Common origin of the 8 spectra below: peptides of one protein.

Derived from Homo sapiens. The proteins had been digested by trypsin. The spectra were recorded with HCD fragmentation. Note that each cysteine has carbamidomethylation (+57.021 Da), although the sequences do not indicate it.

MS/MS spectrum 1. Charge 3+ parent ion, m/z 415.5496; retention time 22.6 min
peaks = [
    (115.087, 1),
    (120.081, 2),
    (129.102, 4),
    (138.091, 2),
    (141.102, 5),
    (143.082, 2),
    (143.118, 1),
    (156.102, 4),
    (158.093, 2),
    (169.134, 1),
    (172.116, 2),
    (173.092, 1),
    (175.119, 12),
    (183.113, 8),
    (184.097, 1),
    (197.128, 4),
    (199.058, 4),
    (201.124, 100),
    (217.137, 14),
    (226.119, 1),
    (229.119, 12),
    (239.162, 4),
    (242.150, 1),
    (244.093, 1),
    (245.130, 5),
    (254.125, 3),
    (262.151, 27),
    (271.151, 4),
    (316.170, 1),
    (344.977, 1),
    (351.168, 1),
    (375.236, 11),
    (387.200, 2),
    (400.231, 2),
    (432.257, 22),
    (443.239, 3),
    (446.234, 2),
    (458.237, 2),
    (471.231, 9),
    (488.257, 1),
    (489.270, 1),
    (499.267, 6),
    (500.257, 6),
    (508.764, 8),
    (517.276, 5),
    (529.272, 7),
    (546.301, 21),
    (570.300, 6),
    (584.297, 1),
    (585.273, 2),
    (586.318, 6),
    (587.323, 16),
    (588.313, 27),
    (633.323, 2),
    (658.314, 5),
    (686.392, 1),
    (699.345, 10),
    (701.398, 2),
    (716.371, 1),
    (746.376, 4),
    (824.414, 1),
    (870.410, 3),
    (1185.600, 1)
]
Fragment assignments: y1+ +R at 175.12 | y2+ +S at 262.15 | y3+ +L at 375.24 | y4+ +G at 432.26 | y5+ +N at 546.30 | y7+ +AE at 746.38 | y9++ +NR at 508.76 | b2+ +DL at 229.12 | b4+ +NR at 499.27 | b5+ +A at 570.30 | b6+ +E at 699.35 | b8+ +NG at 870.41 | y1-NH3+ at 158.09 | y5-NH3+ at 529.27 | y6-NH3+ at 658.31 | y9-NH3++ at 500.26 | a2+ at 201.12 | int EN at 244.09 | int NR at 271.15 | int NRAE at 471.23
Possible peptides: {"DLNRAENGLSR": "99%"}

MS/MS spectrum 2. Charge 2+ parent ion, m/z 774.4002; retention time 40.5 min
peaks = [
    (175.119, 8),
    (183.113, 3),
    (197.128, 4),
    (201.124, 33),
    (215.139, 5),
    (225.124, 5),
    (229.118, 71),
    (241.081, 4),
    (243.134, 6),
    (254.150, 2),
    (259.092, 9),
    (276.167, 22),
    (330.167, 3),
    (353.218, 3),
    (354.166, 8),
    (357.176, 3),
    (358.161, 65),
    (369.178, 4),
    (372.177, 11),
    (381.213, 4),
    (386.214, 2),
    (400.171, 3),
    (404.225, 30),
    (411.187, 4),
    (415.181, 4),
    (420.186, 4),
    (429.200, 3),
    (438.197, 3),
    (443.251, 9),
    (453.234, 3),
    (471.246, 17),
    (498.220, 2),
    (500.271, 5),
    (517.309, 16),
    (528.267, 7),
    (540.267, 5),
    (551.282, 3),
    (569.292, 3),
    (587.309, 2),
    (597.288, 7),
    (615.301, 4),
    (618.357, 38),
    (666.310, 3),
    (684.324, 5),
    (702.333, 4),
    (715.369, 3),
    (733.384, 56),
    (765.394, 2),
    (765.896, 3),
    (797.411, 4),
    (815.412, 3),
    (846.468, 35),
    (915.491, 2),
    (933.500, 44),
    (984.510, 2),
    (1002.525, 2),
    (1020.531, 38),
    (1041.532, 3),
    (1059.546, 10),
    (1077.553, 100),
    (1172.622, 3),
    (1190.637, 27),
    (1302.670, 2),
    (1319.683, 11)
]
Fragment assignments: y1+ +R at 175.12 | y2+ +T at 276.17 | y3+ +Q at 404.23 | y4+ +L at 517.31 | y5+ +T at 618.36 | y6+ +D at 733.38 | y7+ +L at 846.47 | y8+ +S at 933.50 | y9+ +S at 1020.53 | y10+ +G at 1077.55 | y11+ +L at 1190.64 | y12+ +Q(deam) at 1319.68 | b2+ +VE at 229.12 | b3+ +Q(deam) at 358.16 | b4+ +L at 471.25 | b5+ +G at 528.27 | b6+ +S at 615.30 | b7+ +S at 702.33 | b8+ +L at 815.41 | y3-H2O+ at 386.21 | y6-H2O+ at 715.37 | y8-H2O+ at 915.49 | y9-H2O+ at 1002.53 | y10-H2O+ at 1059.55 | y11-H2O+ at 1172.62 | y11-NH3++ at 587.31 | b4-H2O+ at 453.23 | b6-H2O+ at 597.29 | b7-H2O+ at 684.32 | b8-H2O+ at 797.41 | a2+ at 201.12 | a3+ at 330.17 | a4+ at 443.25 | a5+ at 500.27 | precursor-H2O++ at 765.39 | int TL-H2O at 197.13 | int TL at 215.14 | int EQ(deam)-H2O at 241.08 | int Q(deam)L at 243.13 | int EQ(deam) at 259.09 | int EQ(deam)L-H2O at 354.17 | int EQ(deam)L at 372.18 | int EQ(deam)LG at 429.20 | precursor-H2O++ M+1 at 765.90
Possible peptides: {"VEQ(deam)LGSSLDTLQTR": "99%"}

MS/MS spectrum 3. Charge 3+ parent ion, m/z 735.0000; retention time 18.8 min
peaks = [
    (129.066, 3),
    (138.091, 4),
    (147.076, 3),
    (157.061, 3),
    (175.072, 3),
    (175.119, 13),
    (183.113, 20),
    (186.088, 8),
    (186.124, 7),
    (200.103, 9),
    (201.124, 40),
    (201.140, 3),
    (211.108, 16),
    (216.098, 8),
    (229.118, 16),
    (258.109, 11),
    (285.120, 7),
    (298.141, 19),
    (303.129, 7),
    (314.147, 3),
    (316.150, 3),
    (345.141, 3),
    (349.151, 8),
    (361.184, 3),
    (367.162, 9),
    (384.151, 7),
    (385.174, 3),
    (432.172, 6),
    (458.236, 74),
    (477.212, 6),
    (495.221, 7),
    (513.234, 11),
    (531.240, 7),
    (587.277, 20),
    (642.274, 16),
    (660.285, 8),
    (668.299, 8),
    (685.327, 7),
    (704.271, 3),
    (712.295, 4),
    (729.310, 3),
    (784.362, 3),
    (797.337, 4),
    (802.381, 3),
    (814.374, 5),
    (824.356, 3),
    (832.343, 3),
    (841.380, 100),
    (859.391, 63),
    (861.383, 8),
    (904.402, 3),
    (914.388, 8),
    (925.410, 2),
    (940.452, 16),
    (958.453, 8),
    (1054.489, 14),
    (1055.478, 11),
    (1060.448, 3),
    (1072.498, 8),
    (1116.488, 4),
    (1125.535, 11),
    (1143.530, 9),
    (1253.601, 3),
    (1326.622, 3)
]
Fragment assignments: y1+ +R at 175.12 | y3+ +AD at 361.18 | y4+ +P at 458.24 | y5+ +E at 587.28 | y7+ +SQ at 802.38 | y8+ +G at 859.39 | y9+ +V at 958.45 | y10+ +N at 1072.50 | y11+ +A at 1143.53 | b2+ +EV at 229.12 | b3+ +S at 316.15 | b5+ +SQ at 531.24 | b6+ +E at 660.29 | b10+ at 1060.45 | y7-H2O+ at 784.36 | y8-H2O+ at 841.38 | y9-H2O+ at 940.45 | y10-H2O+ at 1054.49 | y10-NH3+ at 1055.48 | y11-H2O+ at 1125.54 | y12-H2O+ at 1253.60 | b2-H2O+ at 211.11 | b3-H2O+ at 298.14 | b4-H2O+ at 385.17 | b5-H2O+ at 513.23 | b6-H2O+ at 642.27 | b7-H2O+ at 729.31 | b9-H2O+ at 914.39 | a2+ at 201.12 | int SS-CO at 147.08 | int SS-H2O at 157.06 | int SS at 175.07 | int NA at 186.09 | int AQ at 200.10 | int SQ at 216.10 | int QE at 258.11 | int SSQ-H2O at 285.12 | int SSQ at 303.13 | int NAQ at 314.15 | int SQE at 345.14 | int SSQE at 432.17
Possible peptides: {"EVSSQESNAQANVGSQEPADR": "99%"}

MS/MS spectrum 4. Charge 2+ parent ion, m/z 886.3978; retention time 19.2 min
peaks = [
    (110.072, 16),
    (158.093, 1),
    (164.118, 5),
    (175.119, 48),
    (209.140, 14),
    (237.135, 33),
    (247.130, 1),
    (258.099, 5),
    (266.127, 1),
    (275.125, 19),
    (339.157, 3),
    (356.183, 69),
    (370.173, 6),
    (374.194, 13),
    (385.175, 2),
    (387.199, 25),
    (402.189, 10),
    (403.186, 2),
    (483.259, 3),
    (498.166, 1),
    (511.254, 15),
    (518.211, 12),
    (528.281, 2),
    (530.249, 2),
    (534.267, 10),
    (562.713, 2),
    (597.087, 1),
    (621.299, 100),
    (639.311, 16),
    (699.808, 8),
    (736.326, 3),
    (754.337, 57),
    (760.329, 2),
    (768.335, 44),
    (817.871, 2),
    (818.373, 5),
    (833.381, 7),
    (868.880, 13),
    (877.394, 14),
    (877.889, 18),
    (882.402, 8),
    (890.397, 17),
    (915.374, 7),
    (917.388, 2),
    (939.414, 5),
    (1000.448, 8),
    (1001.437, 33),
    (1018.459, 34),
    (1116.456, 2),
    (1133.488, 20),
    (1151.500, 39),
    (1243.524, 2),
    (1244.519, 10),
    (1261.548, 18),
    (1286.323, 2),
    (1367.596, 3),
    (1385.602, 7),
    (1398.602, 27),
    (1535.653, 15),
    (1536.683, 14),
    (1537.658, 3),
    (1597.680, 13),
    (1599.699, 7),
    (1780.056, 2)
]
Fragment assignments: y1+ +R at 175.12 | y3+ +PD at 387.20 | y4+ +F at 534.27 | y5+ +S at 621.30 | y6+ +D at 736.33 | y7+ +P at 833.38 | y8+ +G at 890.40 | y9+ +Q at 1018.46 | y10+ +D at 1133.49 | y11+ +Q at 1261.55 | y12+ +H at 1398.60 | y12++ at 699.81 | y13+ +H at 1535.65 | y13++ at 768.34 | y14++ +V at 817.87 | b2+ +HV at 237.14 | b3+ +H at 374.19 | b4+ +H at 511.25 | b5+ +Q at 639.31 | b6+ +D at 754.34 | b7+ +Q at 882.40 | b8+ +G at 939.41 | b10+ +PD at 1151.50 | b12+ +SF at 1385.60 | b14+ +PD at 1597.68 | y1-NH3+ at 158.09 | y3-NH3+ at 370.17 | y9-H2O+ at 1000.45 | y9-NH3+ at 1001.44 | y10-NH3+ at 1116.46 | y11-H2O+ at 1243.52 | y11-NH3+ at 1244.52 | b3-H2O+ at 356.18 | b12-H2O+ at 1367.60 | a2+ at 209.14 | a4+ at 483.26 | precursor-H2O++ at 877.39 | precursor-NH3++ at 877.89 | int HH-CO at 247.13 | int HQ at 266.13 | int HH at 275.13 | int HHQ at 403.19 | int HHQD at 518.21 | Imm-H at 110.07
Possible peptides: {"HVHHQDQGPDSFPDR": "99%"}

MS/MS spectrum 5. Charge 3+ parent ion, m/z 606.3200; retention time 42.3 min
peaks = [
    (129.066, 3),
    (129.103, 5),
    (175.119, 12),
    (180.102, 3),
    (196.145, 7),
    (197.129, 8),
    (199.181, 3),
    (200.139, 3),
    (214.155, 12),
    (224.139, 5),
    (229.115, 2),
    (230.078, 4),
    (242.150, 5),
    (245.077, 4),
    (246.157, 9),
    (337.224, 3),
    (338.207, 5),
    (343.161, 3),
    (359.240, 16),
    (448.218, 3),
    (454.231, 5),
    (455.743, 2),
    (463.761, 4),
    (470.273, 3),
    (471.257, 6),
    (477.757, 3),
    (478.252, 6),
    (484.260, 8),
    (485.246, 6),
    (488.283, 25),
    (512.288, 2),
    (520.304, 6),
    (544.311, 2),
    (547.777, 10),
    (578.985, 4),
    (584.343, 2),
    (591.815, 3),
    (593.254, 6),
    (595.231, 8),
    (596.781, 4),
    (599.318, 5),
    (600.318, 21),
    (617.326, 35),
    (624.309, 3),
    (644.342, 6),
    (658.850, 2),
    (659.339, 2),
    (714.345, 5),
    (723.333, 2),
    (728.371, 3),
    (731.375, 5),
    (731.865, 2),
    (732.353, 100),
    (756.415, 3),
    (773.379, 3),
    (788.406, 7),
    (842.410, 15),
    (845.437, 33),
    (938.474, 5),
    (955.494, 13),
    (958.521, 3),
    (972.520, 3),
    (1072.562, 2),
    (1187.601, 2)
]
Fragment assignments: y1+ +R at 175.12 | y2+ +A at 246.16 | y3+ +L at 359.24 | y4+ +E at 488.28 | y5+ +E at 617.33 | y6+ +D at 732.35 | y7+ +I at 845.44 | y8+ +L at 958.52 | y9+ +N at 1072.56 | y10+ +D at 1187.60 | y12++ +M(ox)K at 731.87 | y13++ +L at 788.41 | b2+ +QI at 242.15 | b8+ at 972.52 | y4-H2O+ at 470.27 | y4-NH3+ at 471.26 | y5-H2O+ at 599.32 | y6-H2O+ at 714.35 | b2-H2O+ at 224.14 | b3-H2O+ at 337.22 | b3-NH3+ at 338.21 | b4-H2O+ at 484.26 | b4-NH3+ at 485.25 | b6-NH3+ at 728.37 | b7-NH3+ at 842.41 | b8-NH3+ at 955.49 | b8-H2O++ at 477.76 | b8-NH3++ at 478.25 | b10-H2O++ at 591.82 | a2+ at 214.16 | precursor-H2O+++ at 600.32 | int DN at 230.08 | int DE at 245.08 | int DNL at 343.16
Possible peptides: {"QILM(ox)KDNLIDEELAR": "99%"}

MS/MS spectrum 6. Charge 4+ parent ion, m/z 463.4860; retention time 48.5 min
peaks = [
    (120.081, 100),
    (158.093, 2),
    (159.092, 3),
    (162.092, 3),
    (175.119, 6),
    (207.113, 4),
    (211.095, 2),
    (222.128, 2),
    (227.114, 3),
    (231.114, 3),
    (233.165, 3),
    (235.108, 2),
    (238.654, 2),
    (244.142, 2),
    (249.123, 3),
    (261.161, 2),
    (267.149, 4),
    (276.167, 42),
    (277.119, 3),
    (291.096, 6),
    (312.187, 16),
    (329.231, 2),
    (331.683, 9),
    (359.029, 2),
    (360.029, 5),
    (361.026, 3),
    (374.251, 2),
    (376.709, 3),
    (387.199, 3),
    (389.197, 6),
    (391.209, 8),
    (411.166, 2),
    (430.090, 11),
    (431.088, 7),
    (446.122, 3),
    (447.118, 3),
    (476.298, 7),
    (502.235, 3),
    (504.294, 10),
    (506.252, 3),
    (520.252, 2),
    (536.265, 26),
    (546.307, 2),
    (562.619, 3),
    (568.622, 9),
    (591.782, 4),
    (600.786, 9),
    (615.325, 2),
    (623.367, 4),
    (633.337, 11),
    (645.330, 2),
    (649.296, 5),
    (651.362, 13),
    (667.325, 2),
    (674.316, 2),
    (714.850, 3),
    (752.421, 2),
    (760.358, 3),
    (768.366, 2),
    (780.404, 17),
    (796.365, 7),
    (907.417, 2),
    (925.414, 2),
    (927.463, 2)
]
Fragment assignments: y1+ +R at 175.12 | y2+ +T at 276.17 | y4+ +TE at 506.25 | y5++ +R at 331.68 | y6++ +D at 389.20 | y8++ +FF at 536.27 | y9++ +E at 600.79 | y10++ +F at 674.32 | y13+++ +SRL at 568.62 | b2+ +FS at 235.11 | b3+ +R at 391.21 | b4+ +L at 504.29 | b5+ +F at 651.36 | b6+ +E at 780.40 | y1-NH3+ at 158.09 | y3-H2O+ at 387.20 | y5-NH3+ at 645.33 | y6-NH3+ at 760.36 | y9-H2O++ at 591.78 | a2+ at 207.11 | a4+ at 476.30 | a5+ at 623.37 | int LF-CO at 233.17 | int SR at 244.14 | int FE-CO at 249.12 | int LF at 261.16 | int FE at 277.12 | int FDRT at 520.25 | int RLFE at 546.31 | Imm-F at 120.08
Possible peptides: {"FSRLFEFFDRTETR": "99%"}

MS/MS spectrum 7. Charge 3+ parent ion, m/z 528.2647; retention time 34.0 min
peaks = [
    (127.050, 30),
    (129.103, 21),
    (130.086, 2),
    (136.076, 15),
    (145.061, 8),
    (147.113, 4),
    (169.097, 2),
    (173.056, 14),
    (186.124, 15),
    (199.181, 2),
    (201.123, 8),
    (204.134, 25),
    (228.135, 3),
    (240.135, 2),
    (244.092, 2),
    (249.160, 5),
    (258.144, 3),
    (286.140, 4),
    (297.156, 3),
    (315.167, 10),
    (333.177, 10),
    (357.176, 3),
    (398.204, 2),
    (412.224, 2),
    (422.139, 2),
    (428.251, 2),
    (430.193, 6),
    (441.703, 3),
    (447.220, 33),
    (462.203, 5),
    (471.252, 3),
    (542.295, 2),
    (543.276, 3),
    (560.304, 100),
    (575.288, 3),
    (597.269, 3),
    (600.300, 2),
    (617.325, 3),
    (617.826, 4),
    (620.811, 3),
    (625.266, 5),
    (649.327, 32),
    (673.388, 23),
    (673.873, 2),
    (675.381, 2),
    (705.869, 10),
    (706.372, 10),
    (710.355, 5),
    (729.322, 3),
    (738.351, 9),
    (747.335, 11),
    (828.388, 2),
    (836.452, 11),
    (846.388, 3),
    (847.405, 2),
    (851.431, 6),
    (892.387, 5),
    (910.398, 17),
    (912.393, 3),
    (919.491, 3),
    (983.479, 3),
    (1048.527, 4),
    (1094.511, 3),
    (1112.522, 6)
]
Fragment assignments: y1+ +K at 147.11 | y2+ +G at 204.13 | y3+ +E at 333.18 | y4+ +N at 447.22 | y5+ +I at 560.30 | y6+ +I at 673.39 | y7+ +Y at 836.45 | y8+ +M(ox) at 983.48 | y9+ +E at 1112.52 | y10++ +K at 620.81 | y11++ +G at 649.33 | y12++ +I at 705.87 | b2+ +GD at 173.06 | b3+ +I at 286.14 | b5+ +GK at 471.25 | b6+ +E at 600.30 | b7+ +M(ox) at 747.34 | b8+ +Y at 910.40 | y1-H2O+ at 129.10 | y1-NH3+ at 130.09 | y2-H2O+ at 186.12 | y3-H2O+ at 315.17 | y4-NH3+ at 430.19 | y5-H2O+ at 542.30 | y5-NH3+ at 543.28 | y8-CH4SO+ at 919.49 | y9-CH4SO+ at 1048.53 | y9-H2O+ at 1094.51 | y11-CH4SO++ at 617.33 | y12-CH4SO++ at 673.87 | b7-H2O+ at 729.32 | b8-H2O+ at 892.39 | a2+ at 145.06 | a3+ at 258.14 | int IN at 228.14 | int NE at 244.09 | int INE at 357.18 | int IGKE at 428.25 | int GKEM(ox) at 462.20 | Imm-Y at 136.08 | y11-CH4SO++ M+1 at 617.83 | y12++ M+1 at 706.37
Possible peptides: {"GDIGKEM(ox)YIINEGK": "99%"}

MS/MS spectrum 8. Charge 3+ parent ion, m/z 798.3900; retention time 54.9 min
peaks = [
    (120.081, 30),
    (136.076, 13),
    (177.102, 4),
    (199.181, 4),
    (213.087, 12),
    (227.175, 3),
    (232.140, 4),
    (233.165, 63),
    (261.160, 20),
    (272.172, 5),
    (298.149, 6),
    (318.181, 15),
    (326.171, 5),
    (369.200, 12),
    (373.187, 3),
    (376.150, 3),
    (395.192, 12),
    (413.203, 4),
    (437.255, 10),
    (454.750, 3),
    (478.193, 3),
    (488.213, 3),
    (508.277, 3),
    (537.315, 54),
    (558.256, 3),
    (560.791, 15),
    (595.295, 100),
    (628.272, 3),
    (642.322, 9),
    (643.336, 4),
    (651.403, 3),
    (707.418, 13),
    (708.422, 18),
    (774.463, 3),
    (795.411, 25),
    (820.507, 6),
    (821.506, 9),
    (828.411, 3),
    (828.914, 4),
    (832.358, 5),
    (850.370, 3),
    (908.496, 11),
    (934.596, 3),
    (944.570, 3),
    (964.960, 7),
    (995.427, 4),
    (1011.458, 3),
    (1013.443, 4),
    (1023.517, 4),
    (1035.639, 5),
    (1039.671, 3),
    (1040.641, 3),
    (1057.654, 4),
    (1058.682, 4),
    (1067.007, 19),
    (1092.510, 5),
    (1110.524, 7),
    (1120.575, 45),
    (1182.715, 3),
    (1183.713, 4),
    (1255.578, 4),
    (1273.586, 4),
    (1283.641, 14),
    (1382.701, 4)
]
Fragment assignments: y2+ +GR at 232.14 | y3+ +H at 369.20 | y5+ +PE at 595.30 | y5++ at 298.15 | y7+ +SI at 795.41 | y8+ +I at 908.50 | y8++ at 454.75 | y9+ +N(deam) at 1023.52 | y10+ +P at 1120.58 | y10++ at 560.79 | y11+ +Y at 1283.64 | y11++ at 642.32 | y12+ +V at 1382.70 | y14++ +SW at 828.41 | y17++ +GTD at 964.96 | y19++ +GF at 1067.01 | b2+ +FI at 261.16 | b3+ +G at 318.18 | b9+ at 1011.46 | b10+ +V at 1110.52 | b11+ +Y at 1273.59 | b10-H2O+ at 1092.51 | b11-H2O+ at 1255.58 | a2+ at 233.17 | int PN(deam) at 213.09 | int PN(deam)I at 326.17 | int SWV at 373.19 | int YPN(deam) at 376.15 | int PN(deam)IS at 413.20 | int DSWV at 488.21 | Imm-F at 120.08 | Imm-Y at 136.08 | y14++ M+1 at 828.91
Possible peptides: {"FIGFGTDSWVYPN(deam)ISIPEHGR": "99%"}

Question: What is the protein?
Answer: Cyclic nucleotide-gated channel alpha-3 (CNGA3, Q16281).

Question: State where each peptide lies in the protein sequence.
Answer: DLNRAENGLSR (24-34), HVHHQDQGPDSFPDR (87-101), EVSSQESNAQANVGSQEPADR (109-129), FSRLFEFFDRTETR (281-294), FIGFGTDSWVYPNISIPEHGR (327-347), GDIGKEMYIINEGK (513-526), QILMKDNLIDEELAR (604-618), VEQLGSSLDTLQTR (630-643).

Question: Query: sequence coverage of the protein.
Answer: 18% of the protein: 125 of 694 residues.